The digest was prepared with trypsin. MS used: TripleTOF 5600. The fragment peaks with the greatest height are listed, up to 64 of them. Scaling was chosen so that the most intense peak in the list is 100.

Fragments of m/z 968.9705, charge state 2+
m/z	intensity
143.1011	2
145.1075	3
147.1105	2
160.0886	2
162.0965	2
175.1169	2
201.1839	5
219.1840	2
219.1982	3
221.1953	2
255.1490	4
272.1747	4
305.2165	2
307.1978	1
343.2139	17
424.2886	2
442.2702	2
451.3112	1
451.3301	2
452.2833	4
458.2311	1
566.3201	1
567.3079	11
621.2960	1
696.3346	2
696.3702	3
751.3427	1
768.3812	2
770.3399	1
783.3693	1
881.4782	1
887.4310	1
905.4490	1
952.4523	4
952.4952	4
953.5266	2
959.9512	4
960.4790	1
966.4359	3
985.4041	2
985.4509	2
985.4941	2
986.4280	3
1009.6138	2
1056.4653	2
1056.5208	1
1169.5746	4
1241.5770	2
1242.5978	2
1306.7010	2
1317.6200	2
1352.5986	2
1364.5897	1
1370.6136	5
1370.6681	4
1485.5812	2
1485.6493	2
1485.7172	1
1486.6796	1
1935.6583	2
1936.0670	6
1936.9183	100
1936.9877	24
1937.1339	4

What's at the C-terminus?
Arginine, symbol R.

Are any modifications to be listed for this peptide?
Yes, it is modified: an iTRAQ 8-plex tag on the N-terminus.

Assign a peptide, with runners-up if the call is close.
(itraq8)-FDESSDALFYDAPR
Confidence in the match: 99%

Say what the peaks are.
[(175.1169, "y1"), (255.1490, "y2-NH3"), (272.1747, "y2"), (343.2139, "y3"), (424.2886, "a1"), (452.2833, "b1"), (458.2311, "y4"), (567.3079, "b2"), (621.2960, "y5"), (751.3427, "y6-NH3"), (768.3812, "y6"), (783.3693, "b4"), (952.4952, "y8"), (959.9512, "p-H2O++"), (985.4509, "b6"), (1056.4653, "b7"), (1169.5746, "b8"), (1241.5770, "y11"), (1352.5986, "y12-H2O"), (1370.6136, "y12"), (1485.6493, "y13"), (1936.9183, "p")]

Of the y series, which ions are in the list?
y1, y2, y3, y4, y5, y6, y8, y11, y12 and y13.

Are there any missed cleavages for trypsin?
There are none.

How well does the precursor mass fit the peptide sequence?
Theoretical m/z = 968.9651, thus error = +5.5 ppm.

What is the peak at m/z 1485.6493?
Assignment for m/z 1485.6493: y13, i.e. the last 13 residues (DESSDALFYDAPR), charge 1+.